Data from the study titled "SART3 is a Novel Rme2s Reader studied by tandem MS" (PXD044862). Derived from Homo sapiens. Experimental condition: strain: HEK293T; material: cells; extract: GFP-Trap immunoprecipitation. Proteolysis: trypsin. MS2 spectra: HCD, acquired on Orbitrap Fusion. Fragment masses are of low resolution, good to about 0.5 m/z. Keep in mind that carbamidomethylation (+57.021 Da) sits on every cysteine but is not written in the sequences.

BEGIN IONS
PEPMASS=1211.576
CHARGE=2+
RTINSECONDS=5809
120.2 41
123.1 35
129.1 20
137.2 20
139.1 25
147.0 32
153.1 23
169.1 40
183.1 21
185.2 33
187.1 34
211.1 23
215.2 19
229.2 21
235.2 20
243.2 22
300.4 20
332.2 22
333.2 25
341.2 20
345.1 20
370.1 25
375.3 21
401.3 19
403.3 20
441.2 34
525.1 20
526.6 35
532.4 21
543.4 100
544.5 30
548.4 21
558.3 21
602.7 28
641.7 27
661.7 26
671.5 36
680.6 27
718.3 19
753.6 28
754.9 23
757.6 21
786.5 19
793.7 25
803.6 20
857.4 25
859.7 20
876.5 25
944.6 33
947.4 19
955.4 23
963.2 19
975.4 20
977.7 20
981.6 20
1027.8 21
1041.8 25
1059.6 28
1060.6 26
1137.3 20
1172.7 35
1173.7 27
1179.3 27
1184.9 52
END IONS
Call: LAFAEEVM(+15.99)DDILDSADQPLTGR, 99%
Calculated monoisotopic mass: 2421.1370 Da
Bond coverage: 11 of 21
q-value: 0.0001
Protein: DNA-directed RNA polymerase, mitochondrial (POLRMT, O00411)
Protein positions: 861-882
Precursor neutral mass: 2421.137 Da
Residues whose order the peaks leave open: L1-A2, E6-I11, S14-A15, P18-L19, T20-R22
Annotation: Imm-F at 120.2; b2 at 185.2; y2-NH3 at 215.2; b3 at 332.2; y3 at 333.2; a4 at 375.3; b4 at 403.3; b5 at 532.4; y5 at 543.4; y5 isotope at 544.5; y6 at 671.5; y7 at 786.5; y9 at 944.6; y10 at 1059.6; y11 at 1172.7; y11 isotope at 1173.7